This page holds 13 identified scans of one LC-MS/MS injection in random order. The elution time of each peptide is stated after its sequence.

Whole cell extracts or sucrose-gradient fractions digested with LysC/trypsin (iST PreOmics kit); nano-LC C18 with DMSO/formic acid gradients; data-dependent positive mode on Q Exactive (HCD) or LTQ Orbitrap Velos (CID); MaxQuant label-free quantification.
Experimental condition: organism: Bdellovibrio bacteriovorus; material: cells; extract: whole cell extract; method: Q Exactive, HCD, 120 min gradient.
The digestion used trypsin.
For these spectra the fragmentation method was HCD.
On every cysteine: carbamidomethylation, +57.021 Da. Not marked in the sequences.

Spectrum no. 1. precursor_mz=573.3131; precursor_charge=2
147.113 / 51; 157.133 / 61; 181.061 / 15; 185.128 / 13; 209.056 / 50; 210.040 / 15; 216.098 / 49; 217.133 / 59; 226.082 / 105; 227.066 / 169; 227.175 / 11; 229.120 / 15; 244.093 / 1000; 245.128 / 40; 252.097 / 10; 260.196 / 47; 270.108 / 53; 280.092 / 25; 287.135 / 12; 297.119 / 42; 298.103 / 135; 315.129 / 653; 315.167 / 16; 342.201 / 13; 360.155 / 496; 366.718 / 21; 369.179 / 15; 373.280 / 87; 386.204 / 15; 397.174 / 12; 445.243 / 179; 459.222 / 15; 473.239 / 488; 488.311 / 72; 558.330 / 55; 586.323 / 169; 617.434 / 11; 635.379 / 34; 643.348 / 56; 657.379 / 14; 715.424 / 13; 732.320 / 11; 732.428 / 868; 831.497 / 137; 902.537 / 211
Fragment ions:
ion	m/z
y1+	147.113
a2+	216.098
internal PF-CO	217.133
b2-H2O+	226.082
b2-NH3+	227.066
internal LI	227.175
internal DL	229.120
b2+	244.093
internal PF	245.128
y2+	260.196
a3+	287.135
b3-H2O+	297.119
b3-NH3+	298.103
b3+	315.129
internal DLI	342.201
internal PFD	360.155
y6++	366.718
y3+	373.280
b4-NH3+	397.174
internal VPFD	459.222
internal PFDL	473.239
y4+	488.311
internal PFDLI	586.323
y5+	635.379
y6+	732.428
y7+	831.497
y8+	902.537
Putative peptide: DQAVPFDLIK
How sure: 99%
Not ruled out: nothing close
Elution time: 124.3 minutes

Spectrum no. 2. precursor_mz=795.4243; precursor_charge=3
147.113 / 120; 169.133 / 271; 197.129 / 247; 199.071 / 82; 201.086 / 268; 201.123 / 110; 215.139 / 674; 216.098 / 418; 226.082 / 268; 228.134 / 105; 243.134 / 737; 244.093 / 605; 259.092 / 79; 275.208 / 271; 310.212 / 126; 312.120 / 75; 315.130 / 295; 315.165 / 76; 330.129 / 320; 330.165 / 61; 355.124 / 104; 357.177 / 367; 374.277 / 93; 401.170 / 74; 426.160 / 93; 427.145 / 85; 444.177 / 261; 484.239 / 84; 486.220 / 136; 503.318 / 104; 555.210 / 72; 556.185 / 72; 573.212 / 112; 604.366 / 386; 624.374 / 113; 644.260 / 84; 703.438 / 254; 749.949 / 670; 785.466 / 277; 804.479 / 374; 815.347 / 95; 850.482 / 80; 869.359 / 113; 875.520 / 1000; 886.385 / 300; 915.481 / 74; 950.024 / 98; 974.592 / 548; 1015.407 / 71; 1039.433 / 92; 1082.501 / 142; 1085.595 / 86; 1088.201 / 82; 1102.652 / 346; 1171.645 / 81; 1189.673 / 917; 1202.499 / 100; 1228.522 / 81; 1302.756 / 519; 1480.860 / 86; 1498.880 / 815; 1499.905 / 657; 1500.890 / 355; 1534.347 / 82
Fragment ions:
ion	m/z
y1+	147.113
internal PV-CO	169.133
internal PV	197.129
internal EA	201.086
internal LS	201.123
a2+	215.139
internal SQ	216.098
internal EN-H2O	226.082
internal QV	228.134
b2+	243.134
internal EN	244.093
internal EE	259.092
y2+	275.208
internal PVL	310.212
internal EAE-H2O	312.120
internal NEA	315.130
internal SQV	315.165
internal EAE	330.129
internal VTE	330.165
b3+	357.177
y3+	374.277
internal AEEA	401.170
b4+	486.220
y4+	503.318
y5+	604.366
internal PVLSQV	624.374
y6+	703.438
y14++	749.949
y15++	785.466
y7+	804.479
b7+	815.347
b8-NH3+	869.359
y8+	875.520
b8+	886.385
y18++	950.024
y9+	974.592
b10+	1082.501
y10+	1102.652
y11+	1189.673
y12+	1302.756
y14-H2O+	1480.860
y14+	1498.880
Putative peptide: IENEAEEAPVLSQVATVTEVKK
How sure: 99%
Not ruled out: nothing close
Elution time: 104.5 minutes

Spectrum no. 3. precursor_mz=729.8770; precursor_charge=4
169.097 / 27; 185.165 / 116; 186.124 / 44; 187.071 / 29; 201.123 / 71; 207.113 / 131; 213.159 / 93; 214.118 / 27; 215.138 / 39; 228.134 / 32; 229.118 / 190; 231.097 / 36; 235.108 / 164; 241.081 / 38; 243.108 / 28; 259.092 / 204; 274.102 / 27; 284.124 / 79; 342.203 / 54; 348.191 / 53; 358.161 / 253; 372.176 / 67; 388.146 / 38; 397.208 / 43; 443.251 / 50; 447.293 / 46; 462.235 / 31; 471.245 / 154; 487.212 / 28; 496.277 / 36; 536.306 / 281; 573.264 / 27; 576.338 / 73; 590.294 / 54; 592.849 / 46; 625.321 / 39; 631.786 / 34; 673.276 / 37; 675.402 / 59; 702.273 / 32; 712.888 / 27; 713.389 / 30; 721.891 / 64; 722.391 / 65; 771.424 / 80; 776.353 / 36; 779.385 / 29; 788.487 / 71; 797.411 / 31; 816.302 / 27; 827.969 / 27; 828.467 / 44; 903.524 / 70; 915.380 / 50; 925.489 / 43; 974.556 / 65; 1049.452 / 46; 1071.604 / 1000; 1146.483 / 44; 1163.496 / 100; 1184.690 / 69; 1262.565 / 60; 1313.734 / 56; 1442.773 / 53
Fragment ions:
ion	m/z
internal PA	169.097
internal VL-CO	185.165
internal NV-CO	186.124
internal GE	187.071
internal VE-CO	201.123
a2+	207.113
internal VL	213.159
internal NV	214.118
internal IN	228.134
internal VE	229.118
internal ET	231.097
b2+	235.108
internal EE-H2O	241.081
internal NQ	243.108
internal EE	259.092
internal GES	274.102
internal PAD	284.124
internal LVE	342.203
b3+	348.191
internal VEE	358.161
internal EEI	372.176
internal SGEN	388.146
internal IPAD	397.208
y8-H2O++	443.251
y4+	447.293
b4+	462.235
internal LVEE	471.245
internal PADLV	496.277
y10++	536.306
b5-NH3+	573.264
y5+	576.338
b5+	590.294
y11++	592.849
internal PADLVE	625.321
y6+	675.402
y13-H2O++	712.888
y13-H2O++ isotope	713.389
y13++	721.891
y13++ isotope	722.391
y14++	771.424
b7+	776.353
y7+	788.487
y15++	827.969
y15++ isotope	828.467
y9+	974.556
b10+	1049.452
y10+	1071.604
b11+	1163.496
y11+	1184.690
b12+	1262.565
y12+	1313.734
y13+	1442.773
Putative peptide: AYINQGESGENVLVEEIPADLVETAKK
How sure: 99%
Not ruled out: nothing close
Elution time: 124.1 minutes

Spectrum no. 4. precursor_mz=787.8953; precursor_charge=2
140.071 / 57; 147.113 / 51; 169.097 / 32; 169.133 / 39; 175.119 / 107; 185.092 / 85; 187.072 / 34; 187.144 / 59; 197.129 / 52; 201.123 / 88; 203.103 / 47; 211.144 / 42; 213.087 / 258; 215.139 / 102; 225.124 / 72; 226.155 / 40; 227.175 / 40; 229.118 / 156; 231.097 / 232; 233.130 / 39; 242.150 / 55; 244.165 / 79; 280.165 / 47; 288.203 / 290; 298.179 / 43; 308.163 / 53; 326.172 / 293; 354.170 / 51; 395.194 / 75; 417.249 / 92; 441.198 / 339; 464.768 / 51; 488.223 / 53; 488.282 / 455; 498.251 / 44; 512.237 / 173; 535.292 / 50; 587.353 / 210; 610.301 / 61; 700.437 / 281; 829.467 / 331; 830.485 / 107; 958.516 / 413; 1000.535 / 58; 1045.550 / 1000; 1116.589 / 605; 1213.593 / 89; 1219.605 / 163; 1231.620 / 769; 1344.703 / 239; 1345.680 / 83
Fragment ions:
ion	m/z
y1+	175.119
internal DA	187.072
internal TI-CO	187.144
internal TI-H2O	197.129
internal ID-CO	201.123
a2+	203.103
b2-H2O+	213.087
internal TI	215.139
internal ID	229.118
b2+	231.097
y2+	288.203
b3-H2O+	326.172
y3+	417.249
b4-H2O+	441.198
y4+	488.282
b5-H2O+	512.237
y5+	587.353
y6+	700.437
y7+	829.467
y8+	958.516
y9+	1045.550
y10+	1116.589
y11-H2O+	1213.593
y11+	1231.620
y12+	1344.703
Putative peptide: ETIDASEELVAEIR
How sure: 90%
Not ruled out: nothing close
Elution time: 117.6 minutes

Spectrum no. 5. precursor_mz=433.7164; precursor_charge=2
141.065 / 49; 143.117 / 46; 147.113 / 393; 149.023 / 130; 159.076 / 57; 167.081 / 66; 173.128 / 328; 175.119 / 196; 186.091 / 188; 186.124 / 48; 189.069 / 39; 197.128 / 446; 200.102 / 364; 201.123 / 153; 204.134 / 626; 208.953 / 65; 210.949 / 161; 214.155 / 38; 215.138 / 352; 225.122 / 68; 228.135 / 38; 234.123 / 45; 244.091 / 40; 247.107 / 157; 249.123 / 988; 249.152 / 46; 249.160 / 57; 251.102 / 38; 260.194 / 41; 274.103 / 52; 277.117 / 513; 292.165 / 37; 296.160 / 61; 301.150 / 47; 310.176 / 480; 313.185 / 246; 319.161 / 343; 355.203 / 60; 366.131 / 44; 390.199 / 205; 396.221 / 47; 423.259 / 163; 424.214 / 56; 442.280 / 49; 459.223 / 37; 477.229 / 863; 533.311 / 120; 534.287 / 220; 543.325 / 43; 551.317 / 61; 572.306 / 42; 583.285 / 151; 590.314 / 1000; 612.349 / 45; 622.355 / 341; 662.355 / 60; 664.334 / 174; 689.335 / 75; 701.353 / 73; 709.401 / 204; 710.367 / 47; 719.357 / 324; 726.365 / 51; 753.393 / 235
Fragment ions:
ion	m/z
internal SA-H2O	141.065
y1+	147.113
internal SA	159.076
internal IS-CO	173.128
y2-H2O+	186.124
internal IS	201.123
y2+	204.134
internal ADG	244.091
a2+	249.123
internal SAD	274.103
b2+	277.117
y3-H2O+	301.150
y3+	319.161
b3+	390.199
b4-H2O+	459.223
b4+	477.229
y6-H2O+	572.306
y6+	590.314
y7+	719.357
Putative peptide: FEISADGK
How sure: 99%
Not ruled out: nothing close
Elution time: 62.6 minutes

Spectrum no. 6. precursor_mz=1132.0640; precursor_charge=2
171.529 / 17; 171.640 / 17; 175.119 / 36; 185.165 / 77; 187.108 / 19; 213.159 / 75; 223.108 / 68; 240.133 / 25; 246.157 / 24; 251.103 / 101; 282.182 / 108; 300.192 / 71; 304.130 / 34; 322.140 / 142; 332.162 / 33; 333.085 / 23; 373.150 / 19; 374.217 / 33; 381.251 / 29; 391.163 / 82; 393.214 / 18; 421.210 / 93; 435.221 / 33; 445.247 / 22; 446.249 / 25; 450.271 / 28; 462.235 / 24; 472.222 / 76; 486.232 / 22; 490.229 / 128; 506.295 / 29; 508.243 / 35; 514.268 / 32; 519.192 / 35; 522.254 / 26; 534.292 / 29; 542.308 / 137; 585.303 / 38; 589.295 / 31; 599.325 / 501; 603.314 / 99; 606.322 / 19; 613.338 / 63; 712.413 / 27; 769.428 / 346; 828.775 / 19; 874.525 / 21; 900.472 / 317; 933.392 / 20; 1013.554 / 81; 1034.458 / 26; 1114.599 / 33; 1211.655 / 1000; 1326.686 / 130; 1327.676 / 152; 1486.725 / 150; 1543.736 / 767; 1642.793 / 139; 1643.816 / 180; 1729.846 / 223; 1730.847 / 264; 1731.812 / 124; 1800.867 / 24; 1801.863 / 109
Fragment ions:
ion	m/z
y1+	175.119
a2+	185.165
internal VS	187.108
b2+	213.159
internal SY-CO	223.108
y2+	246.157
internal SY	251.103
b3-H2O+	282.182
b3+	300.192
internal SYA-H2O	304.130
internal SYA	322.140
internal GCD	333.085
y4+	374.217
internal VSYA	421.210
y5+	445.247
a5+	506.295
b5+	534.292
y6+	542.308
y7+	599.325
b6-H2O+	603.314
y13++	606.322
internal PTIMGI	613.338
y8+	712.413
y9+	769.428
y10+	900.472
y11+	1013.554
b10-H2O+	1034.458
y12+	1114.599
y13+	1211.655
y14+	1326.686
y15+	1486.725
y16+	1543.736
y17+	1642.793
y18+	1729.846
y18+ isotope	1730.847
y19+	1800.867
Putative peptide: IVSYASVGCDPTIMGIGPAGAAR
How sure: 99%
Not ruled out: nothing close
Elution time: 121.6 minutes

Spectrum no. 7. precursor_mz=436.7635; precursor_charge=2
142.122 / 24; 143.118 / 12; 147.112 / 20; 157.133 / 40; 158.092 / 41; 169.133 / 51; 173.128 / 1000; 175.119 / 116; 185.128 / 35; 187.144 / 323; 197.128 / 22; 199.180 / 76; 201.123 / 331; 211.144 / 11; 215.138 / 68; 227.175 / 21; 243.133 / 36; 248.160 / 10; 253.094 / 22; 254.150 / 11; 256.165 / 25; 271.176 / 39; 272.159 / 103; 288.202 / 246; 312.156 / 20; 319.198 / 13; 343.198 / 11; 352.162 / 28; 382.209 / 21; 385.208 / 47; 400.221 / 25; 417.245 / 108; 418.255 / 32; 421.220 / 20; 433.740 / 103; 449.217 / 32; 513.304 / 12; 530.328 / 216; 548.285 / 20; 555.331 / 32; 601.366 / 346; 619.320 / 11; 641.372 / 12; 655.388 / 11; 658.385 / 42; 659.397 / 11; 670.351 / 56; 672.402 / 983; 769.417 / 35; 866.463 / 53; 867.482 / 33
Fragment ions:
ion	m/z
internal LA-CO	157.133
y1-NH3+	158.092
a2+	173.128
y1+	175.119
internal LA	185.128
b2+	201.123
internal IE-CO	215.138
internal IE	243.133
b3-H2O+	254.150
internal LAA	256.165
y2-NH3+	271.176
b3+	272.159
y2+	288.202
b4+	343.198
internal AAIE	385.208
y3-NH3+	400.221
y3+	417.245
y4-NH3+	513.304
y4+	530.328
y5+	601.366
y6+	672.402
Putative peptide: SLAAIEIR
How sure: 99%
Not ruled out: nothing close
Elution time: 80.4 minutes

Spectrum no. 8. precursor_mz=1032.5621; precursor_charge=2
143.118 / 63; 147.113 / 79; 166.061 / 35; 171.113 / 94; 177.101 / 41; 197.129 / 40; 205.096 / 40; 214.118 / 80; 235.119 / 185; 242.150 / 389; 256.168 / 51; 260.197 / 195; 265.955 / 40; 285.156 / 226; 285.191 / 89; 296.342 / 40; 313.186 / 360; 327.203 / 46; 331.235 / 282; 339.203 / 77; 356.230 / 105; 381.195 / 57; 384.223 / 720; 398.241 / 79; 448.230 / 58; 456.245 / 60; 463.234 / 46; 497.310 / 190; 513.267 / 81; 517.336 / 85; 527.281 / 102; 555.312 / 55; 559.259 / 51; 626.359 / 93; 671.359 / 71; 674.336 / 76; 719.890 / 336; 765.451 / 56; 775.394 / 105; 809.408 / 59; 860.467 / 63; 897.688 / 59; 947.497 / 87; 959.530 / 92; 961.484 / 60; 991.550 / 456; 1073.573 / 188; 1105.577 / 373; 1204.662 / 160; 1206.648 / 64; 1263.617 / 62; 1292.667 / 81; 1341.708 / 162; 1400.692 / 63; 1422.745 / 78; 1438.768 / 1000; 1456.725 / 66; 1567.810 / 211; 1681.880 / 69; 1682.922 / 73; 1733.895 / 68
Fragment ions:
ion	m/z
a2+	143.118
y1+	147.113
b2+	171.113
internal VN	214.118
internal PH	235.119
b3+	242.150
y2+	260.197
a4+	285.191
b4+	313.186
internal AAAI	327.203
y3+	331.235
a5+	356.230
b5+	384.223
internal PHVN	448.230
b6+	497.310
y5+	517.336
b7+	626.359
y12++	671.359
y13++	719.890
y7+	765.451
y14-H2O++	775.394
b16-NH3++	809.408
b9+	860.467
y18++	947.497
b10+	959.530
y9+	991.550
b11+	1073.573
y10+	1105.577
y11+	1204.662
y12+	1341.708
b14+	1400.692
y13+	1438.768
y14+	1567.810
b17+	1733.895
Putative peptide: AVAAAIEPHVNPETFSVALK
How sure: 99%
Not ruled out: nothing close
Elution time: 109.1 minutes

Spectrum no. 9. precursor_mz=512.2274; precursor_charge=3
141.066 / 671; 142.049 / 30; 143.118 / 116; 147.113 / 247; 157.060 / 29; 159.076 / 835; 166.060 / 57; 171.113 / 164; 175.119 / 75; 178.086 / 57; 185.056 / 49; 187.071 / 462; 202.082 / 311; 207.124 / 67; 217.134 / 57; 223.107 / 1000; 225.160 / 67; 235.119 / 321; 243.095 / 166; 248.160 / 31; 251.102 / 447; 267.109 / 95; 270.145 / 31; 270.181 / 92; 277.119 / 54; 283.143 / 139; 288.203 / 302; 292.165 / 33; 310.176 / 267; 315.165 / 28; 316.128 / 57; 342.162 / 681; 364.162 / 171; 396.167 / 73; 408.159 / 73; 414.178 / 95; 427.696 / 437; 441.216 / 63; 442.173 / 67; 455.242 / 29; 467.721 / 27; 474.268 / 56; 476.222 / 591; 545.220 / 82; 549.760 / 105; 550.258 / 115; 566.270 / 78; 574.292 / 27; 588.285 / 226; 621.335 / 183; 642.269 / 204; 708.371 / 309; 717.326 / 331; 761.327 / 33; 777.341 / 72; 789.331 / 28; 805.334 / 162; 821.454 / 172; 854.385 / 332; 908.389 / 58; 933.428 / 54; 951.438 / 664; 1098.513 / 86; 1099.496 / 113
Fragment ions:
ion	m/z
y1+	147.113
a2+	159.076
b2+	187.071
y2-H2O+	292.165
y2+	310.176
internal PHE	364.162
internal HEF-H2O	396.167
internal EFM	408.159
internal HEF	414.178
y6++	427.696
y3+	441.216
y7++	476.222
internal HEFM	545.220
y8++	549.760
y8++ isotope	550.258
y4+	588.285
internal PHEFM	642.269
y5+	717.326
internal PHEFMY	805.334
y6+	854.385
y7-H2O+	933.428
y7+	951.438
y8+	1098.513
Putative peptide: GESYFPHEFMYK
How sure: 99%
Not ruled out: nothing close
Elution time: 92.9 minutes

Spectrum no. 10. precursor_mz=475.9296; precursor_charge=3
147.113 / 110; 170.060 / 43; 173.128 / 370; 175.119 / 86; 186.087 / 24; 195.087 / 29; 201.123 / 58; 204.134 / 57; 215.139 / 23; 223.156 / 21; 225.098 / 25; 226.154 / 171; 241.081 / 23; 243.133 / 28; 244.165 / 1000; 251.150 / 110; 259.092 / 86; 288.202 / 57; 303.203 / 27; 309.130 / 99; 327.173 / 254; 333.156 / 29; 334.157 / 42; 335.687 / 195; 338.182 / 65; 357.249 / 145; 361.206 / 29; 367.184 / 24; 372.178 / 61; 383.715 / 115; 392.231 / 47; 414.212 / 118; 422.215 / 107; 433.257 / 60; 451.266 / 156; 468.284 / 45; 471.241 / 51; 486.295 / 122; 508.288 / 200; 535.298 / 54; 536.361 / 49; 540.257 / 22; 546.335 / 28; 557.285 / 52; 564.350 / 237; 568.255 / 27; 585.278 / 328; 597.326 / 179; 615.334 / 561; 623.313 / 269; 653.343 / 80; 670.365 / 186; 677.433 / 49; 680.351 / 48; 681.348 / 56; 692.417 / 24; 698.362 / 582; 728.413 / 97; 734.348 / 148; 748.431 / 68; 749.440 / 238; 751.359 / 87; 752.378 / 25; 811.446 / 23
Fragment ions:
ion	m/z
y1+	147.113
internal HG	195.087
internal LE-CO	215.139
internal LH-CO	223.156
y2-H2O+	226.154
internal EE-H2O	241.081
internal LE	243.133
y2+	244.165
internal LH	251.150
internal EE	259.092
internal HGN	309.130
y3+	357.249
internal LEE	372.178
b3+	414.212
internal LHGN	422.215
y4-H2O+	468.284
y4+	486.295
a5+	557.285
b5-NH3+	568.255
b5+	585.278
y5-H2O+	597.326
y5+	615.334
a6+	670.365
b6-H2O+	680.351
b6+	698.362
y6+	728.413
b7+	811.446
Putative peptide: YLHGNLLEELPK
How sure: 99%
Not ruled out: nothing close
Elution time: 95.0 minutes

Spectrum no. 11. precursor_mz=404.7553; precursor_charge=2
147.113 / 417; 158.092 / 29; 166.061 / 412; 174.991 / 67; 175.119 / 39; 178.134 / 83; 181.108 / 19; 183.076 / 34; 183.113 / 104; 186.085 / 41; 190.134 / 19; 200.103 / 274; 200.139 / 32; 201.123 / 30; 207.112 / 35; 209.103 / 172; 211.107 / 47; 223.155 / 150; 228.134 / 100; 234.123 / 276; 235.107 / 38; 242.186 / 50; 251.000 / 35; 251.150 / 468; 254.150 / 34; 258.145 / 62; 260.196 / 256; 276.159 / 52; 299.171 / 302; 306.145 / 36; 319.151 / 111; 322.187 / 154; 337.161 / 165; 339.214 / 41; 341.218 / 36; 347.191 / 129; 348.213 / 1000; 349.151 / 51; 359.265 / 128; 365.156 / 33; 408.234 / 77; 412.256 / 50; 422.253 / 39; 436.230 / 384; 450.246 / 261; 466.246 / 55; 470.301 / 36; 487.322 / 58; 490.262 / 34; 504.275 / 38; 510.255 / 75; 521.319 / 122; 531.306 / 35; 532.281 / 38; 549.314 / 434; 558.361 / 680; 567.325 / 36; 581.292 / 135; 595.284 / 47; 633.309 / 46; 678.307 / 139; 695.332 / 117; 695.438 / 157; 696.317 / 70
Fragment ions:
ion	m/z
y1+	147.113
internal HA-CO	181.108
internal AQ	200.103
internal QV-CO	200.139
internal HA	209.103
a2+	223.155
internal QV	228.134
y2-H2O+	242.186
b2+	251.150
y2+	260.196
internal AQV	299.171
b3+	322.187
internal HAQ	337.161
internal QVL	341.218
y6++	348.213
y3+	359.265
internal AQVL	412.256
a4+	422.253
internal HAQV	436.230
b4+	450.246
y4-NH3+	470.301
y4+	487.322
a5+	521.319
b5-H2O+	531.306
b5-NH3+	532.281
b5+	549.314
y5+	558.361
Putative peptide: IHAQVLK
How sure: 99%
Not ruled out: nothing close
Elution time: 39.6 minutes

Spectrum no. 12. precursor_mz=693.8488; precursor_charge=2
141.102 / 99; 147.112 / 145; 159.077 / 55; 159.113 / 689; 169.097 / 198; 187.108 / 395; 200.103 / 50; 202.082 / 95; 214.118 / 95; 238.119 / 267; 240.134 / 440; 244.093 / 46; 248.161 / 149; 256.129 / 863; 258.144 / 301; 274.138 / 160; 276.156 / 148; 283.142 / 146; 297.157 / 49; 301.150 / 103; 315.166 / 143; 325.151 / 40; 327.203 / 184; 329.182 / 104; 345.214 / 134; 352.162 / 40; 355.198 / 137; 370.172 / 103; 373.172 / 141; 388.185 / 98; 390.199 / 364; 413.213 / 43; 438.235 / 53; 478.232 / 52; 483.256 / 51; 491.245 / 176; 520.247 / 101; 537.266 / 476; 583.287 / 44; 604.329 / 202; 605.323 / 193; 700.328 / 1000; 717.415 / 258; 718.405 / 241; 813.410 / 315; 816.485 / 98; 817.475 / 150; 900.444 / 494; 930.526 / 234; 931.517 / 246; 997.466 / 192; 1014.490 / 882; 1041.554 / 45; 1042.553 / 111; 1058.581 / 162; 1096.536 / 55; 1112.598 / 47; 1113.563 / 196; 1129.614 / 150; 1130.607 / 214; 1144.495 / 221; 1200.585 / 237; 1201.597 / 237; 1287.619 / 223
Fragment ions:
ion	m/z
y1+	147.112
a2+	159.113
b2-H2O+	169.097
b2+	187.108
internal NS	202.082
internal VN	214.118
internal NE	244.093
b3-H2O+	256.129
y2-H2O+	258.144
b3+	274.138
y2+	276.156
internal SVN-H2O	283.142
internal NSI-H2O	297.157
internal SVN	301.150
internal NSI	315.166
b4-H2O+	355.198
y3-NH3+	373.172
internal SSVN	388.185
y3+	390.199
internal NSIY	478.232
y4-NH3+	520.247
y4+	537.266
y5+	700.328
y6+	813.410
y7+	900.444
y8-NH3+	997.466
y8+	1014.490
y9-NH3+	1096.536
y9+	1113.563
y10+	1200.585
y10+ isotope	1201.597
y11+	1287.619
Putative peptide: VSSVNSIYFNEK
How sure: 99%
Not ruled out: nothing close
Likely co-fragmented peptide: ASVAQNVILNETK [z=2] - b2+ 159.077, y2+ 248.161, b4+ 329.182, y4+ 491.245, y5+ 604.329, y6+ 717.415, y7+ 816.485, y8+ 930.526, y9+ 1058.581, y10+ 1129.614
Elution time: 81.4 minutes

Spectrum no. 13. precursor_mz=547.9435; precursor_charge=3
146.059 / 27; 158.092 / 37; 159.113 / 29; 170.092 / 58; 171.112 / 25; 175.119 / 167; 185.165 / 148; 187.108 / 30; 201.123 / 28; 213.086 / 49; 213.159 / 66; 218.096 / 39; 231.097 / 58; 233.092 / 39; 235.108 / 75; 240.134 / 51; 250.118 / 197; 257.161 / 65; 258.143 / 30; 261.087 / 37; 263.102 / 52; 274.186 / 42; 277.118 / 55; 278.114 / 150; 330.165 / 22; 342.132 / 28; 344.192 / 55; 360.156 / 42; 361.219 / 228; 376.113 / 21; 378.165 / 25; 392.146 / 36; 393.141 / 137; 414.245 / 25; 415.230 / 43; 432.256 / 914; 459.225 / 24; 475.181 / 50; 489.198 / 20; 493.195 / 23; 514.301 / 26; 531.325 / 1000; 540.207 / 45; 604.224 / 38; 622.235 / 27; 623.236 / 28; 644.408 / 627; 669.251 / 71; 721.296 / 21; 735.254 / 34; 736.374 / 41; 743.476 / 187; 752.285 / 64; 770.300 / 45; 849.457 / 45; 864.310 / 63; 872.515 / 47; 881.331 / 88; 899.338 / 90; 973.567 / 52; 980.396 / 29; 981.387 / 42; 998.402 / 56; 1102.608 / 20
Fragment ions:
ion	m/z
y1-NH3+	158.092
internal SV-CO	159.113
internal VA	171.112
y1+	175.119
internal VL-CO	185.165
internal SV	187.108
internal ET-H2O	213.086
internal VL	213.159
internal ET	231.097
internal DF-CO	235.108
internal VAS-H2O	240.134
a2+	250.118
y2-NH3+	257.161
internal VAS	258.143
b2-NH3+	261.087
internal DF	263.102
y2+	274.186
internal FE	277.118
b2+	278.114
internal TEV	330.165
y3-NH3+	344.192
internal FET-H2O	360.156
y3+	361.219
b3-NH3+	376.113
internal FET	378.165
internal DFE	392.146
b3+	393.141
y4-H2O+	414.245
y4-NH3+	415.230
y4+	432.256
internal DFET	493.195
y5-NH3+	514.301
y5+	531.325
b4+	540.207
y6+	644.408
b5+	669.251
y7+	743.476
b6-H2O+	752.285
b6+	770.300
y8+	872.515
b7-H2O+	881.331
b7+	899.338
y9+	973.567
b8-H2O+	980.396
b8-NH3+	981.387
b8+	998.402
y10+	1102.608
Putative peptide: NYDFETEVLVASVR
How sure: 99%
Not ruled out: nothing close
Elution time: 125.6 minutes